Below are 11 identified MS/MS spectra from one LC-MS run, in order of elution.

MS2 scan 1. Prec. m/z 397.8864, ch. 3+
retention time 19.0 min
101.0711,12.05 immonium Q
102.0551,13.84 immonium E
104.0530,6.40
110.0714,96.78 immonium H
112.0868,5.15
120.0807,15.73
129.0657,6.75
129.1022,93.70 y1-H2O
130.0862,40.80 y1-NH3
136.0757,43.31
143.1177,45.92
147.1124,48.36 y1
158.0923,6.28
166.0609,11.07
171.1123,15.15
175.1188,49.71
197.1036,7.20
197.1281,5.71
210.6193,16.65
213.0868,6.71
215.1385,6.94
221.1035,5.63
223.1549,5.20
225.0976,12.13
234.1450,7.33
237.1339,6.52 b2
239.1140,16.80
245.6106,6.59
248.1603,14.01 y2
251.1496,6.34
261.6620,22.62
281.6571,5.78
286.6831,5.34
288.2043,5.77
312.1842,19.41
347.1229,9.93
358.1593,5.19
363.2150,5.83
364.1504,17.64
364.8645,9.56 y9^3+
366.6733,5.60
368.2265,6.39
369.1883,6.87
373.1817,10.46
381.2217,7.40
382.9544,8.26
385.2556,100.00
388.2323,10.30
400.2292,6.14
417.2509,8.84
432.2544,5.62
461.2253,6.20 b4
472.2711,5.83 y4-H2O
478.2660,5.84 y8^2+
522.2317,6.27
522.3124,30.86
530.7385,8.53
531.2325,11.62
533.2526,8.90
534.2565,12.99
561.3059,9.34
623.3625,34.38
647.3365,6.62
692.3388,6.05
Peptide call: VHSHQIELTK
Est. probability: 90%
Theoretical neutral mass: 1190.6408 Da; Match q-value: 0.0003; From protein: Phospholipid-transporting ATPase 11C (Atp11c, Q9QZW0)

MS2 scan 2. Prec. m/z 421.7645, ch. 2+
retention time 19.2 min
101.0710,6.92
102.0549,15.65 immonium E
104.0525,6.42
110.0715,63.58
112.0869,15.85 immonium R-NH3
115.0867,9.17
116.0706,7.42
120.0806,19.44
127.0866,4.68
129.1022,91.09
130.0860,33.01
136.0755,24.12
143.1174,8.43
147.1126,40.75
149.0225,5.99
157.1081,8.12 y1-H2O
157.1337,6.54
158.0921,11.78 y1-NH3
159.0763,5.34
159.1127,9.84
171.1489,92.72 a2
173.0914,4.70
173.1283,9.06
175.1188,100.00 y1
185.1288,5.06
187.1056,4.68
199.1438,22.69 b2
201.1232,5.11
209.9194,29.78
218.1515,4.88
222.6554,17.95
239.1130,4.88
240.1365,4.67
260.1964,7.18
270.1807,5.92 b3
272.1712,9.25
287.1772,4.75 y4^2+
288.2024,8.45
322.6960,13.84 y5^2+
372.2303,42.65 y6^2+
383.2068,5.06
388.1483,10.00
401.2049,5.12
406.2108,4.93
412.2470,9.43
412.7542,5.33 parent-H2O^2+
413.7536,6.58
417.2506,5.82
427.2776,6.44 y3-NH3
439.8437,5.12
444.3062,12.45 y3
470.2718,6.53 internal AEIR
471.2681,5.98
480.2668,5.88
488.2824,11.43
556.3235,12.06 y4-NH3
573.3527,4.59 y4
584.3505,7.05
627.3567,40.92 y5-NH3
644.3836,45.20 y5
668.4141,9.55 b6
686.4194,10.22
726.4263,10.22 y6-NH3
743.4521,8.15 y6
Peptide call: VVAEIRR
Est. probability: 95%
Theoretical neutral mass: 841.5134 Da; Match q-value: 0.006; From protein: Peroxisomal multifunctional enzyme type 2 (Hsd17b4, P51660)

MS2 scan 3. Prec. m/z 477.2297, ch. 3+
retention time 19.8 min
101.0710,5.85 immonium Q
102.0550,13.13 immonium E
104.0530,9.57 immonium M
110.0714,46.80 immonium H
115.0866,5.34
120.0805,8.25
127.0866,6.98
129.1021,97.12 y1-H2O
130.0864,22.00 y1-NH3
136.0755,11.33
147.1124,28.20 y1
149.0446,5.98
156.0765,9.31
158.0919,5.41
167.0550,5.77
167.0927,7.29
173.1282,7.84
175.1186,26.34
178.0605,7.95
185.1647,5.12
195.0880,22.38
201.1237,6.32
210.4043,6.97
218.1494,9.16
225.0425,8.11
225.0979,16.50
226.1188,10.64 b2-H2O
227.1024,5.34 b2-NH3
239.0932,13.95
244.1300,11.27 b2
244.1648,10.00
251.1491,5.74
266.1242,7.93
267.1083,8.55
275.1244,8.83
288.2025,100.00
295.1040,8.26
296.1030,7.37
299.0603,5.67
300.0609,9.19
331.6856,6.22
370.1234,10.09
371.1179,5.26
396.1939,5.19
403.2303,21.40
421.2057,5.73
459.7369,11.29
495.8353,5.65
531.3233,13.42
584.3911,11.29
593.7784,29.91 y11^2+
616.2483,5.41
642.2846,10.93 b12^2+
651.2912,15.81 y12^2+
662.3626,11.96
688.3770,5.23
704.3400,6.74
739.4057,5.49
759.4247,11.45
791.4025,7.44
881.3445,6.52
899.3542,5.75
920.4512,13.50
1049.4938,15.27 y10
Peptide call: KDHAEMQAAVDSK
Est. probability: 90%
Theoretical neutral mass: 1428.6667 Da; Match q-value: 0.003; From protein: Disabled homolog 2-interacting protein (Dab2ip, Q3UHC7)

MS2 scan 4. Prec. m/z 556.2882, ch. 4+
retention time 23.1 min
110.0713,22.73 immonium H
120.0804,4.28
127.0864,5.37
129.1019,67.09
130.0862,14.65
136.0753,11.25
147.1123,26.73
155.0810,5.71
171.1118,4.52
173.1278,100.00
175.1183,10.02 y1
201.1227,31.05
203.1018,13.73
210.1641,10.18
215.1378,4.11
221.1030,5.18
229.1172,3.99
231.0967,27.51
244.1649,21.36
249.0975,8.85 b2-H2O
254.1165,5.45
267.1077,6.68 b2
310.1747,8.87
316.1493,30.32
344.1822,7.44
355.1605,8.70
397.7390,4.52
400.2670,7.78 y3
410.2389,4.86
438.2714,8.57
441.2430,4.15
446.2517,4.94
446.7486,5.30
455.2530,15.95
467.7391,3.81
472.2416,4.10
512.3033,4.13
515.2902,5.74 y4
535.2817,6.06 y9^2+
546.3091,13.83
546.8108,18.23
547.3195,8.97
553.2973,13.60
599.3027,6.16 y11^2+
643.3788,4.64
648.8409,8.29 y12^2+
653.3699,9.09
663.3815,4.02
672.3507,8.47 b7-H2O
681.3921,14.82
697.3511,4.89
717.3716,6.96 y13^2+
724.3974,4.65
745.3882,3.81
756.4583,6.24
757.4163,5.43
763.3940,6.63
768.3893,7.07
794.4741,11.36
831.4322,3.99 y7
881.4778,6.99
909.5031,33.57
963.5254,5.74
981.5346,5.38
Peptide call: EHGPVGLVHVGAHTNTTDKPR
Est. probability: 90%
Theoretical neutral mass: 2221.1352 Da; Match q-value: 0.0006; From protein: Guanidino acid hydrolase, mitochondrial (Agmat, A2AS89)
Probably co-isolated: SIDLKDKYK (2+, m/z 555.31): y1 147.1123, b2 201.1227, y2 310.1747, b3 316.1493, y3 438.2714, y4 553.2973, y5 681.3921, y6 794.4741, y7 909.5031

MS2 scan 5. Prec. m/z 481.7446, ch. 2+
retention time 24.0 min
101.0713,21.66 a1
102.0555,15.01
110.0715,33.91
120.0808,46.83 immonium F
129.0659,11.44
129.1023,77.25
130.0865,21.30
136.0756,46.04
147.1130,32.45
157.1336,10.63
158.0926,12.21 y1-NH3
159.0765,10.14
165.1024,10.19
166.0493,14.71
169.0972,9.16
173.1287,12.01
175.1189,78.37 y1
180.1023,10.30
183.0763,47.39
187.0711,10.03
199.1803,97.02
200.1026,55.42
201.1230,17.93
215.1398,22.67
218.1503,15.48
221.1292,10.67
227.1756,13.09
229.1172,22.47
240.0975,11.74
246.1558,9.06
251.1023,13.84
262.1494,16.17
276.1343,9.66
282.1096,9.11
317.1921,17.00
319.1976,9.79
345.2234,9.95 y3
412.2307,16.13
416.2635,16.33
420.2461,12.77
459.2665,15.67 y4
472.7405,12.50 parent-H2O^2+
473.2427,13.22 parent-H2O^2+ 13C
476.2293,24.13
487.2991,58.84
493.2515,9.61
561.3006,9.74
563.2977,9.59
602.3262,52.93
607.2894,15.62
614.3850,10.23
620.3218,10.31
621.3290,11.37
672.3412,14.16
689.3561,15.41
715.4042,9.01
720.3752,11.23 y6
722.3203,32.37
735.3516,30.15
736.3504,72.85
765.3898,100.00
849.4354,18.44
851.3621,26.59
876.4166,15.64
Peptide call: QNNFNAVR
Est. probability: 90%
Theoretical neutral mass: 961.4730 Da; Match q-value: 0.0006; From protein: Beta-galactosidase (lacZ, P00722)

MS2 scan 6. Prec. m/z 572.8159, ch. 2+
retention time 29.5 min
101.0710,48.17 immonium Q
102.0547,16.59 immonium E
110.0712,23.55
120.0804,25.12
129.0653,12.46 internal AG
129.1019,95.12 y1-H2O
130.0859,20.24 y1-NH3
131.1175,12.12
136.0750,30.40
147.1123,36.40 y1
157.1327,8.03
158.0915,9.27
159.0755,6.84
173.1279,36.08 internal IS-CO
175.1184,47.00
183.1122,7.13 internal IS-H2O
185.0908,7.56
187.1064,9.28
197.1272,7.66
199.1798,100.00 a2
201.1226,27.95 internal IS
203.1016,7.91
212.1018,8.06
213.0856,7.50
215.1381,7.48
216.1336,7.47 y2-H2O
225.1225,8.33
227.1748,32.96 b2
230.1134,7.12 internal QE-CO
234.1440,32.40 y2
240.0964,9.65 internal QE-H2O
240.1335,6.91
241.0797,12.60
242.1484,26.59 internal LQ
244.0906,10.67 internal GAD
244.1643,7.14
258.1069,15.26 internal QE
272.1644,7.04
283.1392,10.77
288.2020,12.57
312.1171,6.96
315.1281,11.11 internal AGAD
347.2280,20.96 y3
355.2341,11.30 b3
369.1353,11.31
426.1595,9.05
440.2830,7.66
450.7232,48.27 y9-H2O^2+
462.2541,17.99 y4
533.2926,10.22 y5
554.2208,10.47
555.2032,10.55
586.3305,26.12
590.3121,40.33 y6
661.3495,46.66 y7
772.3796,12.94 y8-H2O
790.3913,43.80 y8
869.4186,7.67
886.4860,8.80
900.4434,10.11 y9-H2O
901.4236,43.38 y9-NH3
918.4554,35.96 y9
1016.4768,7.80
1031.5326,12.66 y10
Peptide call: ILQEAGADISK
Est. probability: 99%
Theoretical neutral mass: 1143.6136 Da; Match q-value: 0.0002; From protein: N-acetyltaurine hydrolase (Pter, Q60866)

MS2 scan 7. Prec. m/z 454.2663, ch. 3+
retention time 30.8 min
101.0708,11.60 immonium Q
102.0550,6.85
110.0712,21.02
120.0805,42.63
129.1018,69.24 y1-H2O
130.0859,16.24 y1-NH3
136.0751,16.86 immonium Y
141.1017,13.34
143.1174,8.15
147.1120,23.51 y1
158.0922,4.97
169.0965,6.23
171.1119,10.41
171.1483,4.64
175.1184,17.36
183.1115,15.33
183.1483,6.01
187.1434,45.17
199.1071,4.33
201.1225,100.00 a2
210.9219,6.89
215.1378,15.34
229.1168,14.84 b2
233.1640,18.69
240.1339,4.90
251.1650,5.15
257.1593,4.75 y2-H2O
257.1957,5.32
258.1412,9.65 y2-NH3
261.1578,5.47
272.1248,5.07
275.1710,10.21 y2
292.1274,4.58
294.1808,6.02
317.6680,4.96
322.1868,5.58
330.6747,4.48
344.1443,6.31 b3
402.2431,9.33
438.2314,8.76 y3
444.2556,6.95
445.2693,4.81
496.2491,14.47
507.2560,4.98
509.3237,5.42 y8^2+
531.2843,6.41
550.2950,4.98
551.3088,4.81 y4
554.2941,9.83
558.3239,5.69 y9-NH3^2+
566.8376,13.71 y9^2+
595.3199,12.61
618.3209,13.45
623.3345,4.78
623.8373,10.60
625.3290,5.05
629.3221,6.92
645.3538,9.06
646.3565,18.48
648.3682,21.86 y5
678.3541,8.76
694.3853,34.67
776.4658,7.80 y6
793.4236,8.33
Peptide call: DLDLKKPIYQK
Est. probability: 99%
Theoretical neutral mass: 1359.7762 Da; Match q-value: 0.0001; From protein: S-adenosylmethionine synthase isoform type-1 (Mat1a, Q91X83)

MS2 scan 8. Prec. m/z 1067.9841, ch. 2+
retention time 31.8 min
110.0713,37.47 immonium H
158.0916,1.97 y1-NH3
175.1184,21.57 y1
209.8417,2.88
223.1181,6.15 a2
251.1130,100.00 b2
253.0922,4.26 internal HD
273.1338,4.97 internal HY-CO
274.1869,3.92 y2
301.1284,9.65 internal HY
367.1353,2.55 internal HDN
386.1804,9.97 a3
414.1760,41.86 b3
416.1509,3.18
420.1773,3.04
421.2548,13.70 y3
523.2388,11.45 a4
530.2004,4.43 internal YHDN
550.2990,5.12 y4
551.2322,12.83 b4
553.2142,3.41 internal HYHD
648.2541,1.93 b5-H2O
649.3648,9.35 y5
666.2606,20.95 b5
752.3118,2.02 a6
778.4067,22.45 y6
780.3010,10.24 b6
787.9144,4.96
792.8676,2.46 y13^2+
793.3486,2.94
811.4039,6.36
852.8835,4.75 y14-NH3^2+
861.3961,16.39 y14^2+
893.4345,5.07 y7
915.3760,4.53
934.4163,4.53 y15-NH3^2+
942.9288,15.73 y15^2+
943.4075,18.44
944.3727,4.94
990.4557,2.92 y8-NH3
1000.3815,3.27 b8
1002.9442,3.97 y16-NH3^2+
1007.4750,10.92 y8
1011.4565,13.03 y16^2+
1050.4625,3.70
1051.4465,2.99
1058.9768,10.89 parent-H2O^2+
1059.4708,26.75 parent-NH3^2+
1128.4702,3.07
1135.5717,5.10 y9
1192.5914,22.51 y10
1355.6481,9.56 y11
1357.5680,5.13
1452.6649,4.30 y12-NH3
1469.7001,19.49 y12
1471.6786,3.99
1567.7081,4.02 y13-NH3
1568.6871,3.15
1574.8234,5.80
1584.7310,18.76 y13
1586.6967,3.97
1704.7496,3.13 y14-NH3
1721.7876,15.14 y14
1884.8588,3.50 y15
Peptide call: [+42.0106]-AHYHDNYGKNDEVEFVR
Est. probability: 99%
Theoretical neutral mass: 2133.9504 Da; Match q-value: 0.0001; From protein: Uricase (Uox, P25688)

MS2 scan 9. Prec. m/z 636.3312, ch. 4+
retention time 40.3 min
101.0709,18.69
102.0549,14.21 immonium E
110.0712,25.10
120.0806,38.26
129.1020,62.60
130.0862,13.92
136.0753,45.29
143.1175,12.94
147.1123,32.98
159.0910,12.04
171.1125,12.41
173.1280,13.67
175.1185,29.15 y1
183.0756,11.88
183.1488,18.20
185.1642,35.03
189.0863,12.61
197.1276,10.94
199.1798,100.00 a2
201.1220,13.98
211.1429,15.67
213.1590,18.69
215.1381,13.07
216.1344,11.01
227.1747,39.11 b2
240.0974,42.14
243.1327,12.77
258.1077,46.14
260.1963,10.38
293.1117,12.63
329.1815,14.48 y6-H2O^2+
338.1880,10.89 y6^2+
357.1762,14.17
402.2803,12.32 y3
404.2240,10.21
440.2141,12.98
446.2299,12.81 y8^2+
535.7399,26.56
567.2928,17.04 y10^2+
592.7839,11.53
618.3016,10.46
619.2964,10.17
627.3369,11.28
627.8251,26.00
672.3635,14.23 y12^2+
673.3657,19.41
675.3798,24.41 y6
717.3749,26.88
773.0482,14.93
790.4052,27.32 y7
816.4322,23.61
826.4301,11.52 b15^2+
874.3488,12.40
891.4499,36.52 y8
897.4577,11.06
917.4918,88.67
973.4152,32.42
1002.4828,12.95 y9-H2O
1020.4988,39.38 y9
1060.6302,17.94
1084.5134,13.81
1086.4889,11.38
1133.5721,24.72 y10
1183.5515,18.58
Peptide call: LLVDDDRGVSEPLLETDTGDKVR
Est. probability: 90%
Theoretical neutral mass: 2541.2922 Da; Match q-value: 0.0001; From protein: Lysosomal alpha-mannosidase (Man2b1, O09159)

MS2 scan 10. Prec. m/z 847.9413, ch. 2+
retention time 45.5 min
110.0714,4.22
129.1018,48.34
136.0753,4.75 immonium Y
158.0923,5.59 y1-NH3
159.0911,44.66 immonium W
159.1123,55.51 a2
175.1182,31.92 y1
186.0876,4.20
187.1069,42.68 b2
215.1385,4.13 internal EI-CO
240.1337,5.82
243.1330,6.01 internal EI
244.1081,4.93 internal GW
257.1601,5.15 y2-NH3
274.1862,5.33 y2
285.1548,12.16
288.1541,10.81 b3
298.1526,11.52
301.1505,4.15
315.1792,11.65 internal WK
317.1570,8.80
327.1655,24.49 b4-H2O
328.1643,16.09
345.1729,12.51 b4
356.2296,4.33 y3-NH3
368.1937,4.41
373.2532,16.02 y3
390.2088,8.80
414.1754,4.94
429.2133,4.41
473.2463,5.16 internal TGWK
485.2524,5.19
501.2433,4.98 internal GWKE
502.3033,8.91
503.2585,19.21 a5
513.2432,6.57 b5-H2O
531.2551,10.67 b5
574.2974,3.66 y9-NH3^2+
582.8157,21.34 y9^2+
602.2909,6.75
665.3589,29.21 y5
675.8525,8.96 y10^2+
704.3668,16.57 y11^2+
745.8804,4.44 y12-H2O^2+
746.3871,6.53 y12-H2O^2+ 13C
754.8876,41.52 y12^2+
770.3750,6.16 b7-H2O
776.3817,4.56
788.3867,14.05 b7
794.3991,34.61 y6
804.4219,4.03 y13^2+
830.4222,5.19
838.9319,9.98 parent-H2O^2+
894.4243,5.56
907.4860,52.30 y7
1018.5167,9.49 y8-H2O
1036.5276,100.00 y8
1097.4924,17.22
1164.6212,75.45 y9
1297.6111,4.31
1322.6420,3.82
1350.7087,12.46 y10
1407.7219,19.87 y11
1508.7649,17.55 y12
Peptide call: SVTGWKEIEYEVVR
Est. probability: 99%
Theoretical neutral mass: 1693.8675 Da; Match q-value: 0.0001; From protein: Carbamoyl-phosphate synthase [ammonia], mitochondrial (Cps1, Q8C196)

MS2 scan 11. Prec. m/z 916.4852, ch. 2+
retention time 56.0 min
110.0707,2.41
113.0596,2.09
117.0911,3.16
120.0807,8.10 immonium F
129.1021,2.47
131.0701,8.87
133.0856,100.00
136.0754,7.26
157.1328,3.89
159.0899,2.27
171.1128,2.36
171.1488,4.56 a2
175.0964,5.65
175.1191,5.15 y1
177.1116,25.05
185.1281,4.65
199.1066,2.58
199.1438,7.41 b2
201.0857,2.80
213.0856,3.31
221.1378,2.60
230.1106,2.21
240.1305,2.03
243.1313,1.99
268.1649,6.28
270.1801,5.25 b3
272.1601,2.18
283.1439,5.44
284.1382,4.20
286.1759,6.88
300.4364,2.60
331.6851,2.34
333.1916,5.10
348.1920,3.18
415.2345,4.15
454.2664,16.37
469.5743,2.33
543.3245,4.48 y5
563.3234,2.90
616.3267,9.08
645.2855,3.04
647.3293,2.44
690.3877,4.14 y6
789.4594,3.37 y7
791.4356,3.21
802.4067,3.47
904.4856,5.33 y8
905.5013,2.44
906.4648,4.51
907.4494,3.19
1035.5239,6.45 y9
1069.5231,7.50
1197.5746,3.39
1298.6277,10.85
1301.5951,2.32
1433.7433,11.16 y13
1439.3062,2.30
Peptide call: VVAEPTSLMDVFPTVAR
Est. probability: 99%
Theoretical neutral mass: 1830.9550 Da; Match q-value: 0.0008; From protein: Steryl-sulfatase (Sts, P50427)

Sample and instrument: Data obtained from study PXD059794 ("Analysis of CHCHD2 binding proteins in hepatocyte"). The sample analysed here came from Mus musculus. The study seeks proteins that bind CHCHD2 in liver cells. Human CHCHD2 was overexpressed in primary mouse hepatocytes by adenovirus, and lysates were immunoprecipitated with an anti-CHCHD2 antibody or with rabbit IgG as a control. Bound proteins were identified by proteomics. Adenoviral human CHCHD2 overexpression in primary mouse hepatocytes; lysate precleared with protein A/G agarose, immunoprecipitated with anti-CHCHD2 or rabbit IgG, eluted in SDS loading buffer at 95°C; LC-MS/MS on Q Exactive HF. Experimental condition: material: primary hepatocytes; genotype: overexpression of human CHCHD2 (adenovirus); extract: co-immunoprecipitation eluate. The digest was prepared with trypsin. The instrument was Q Exactive HF.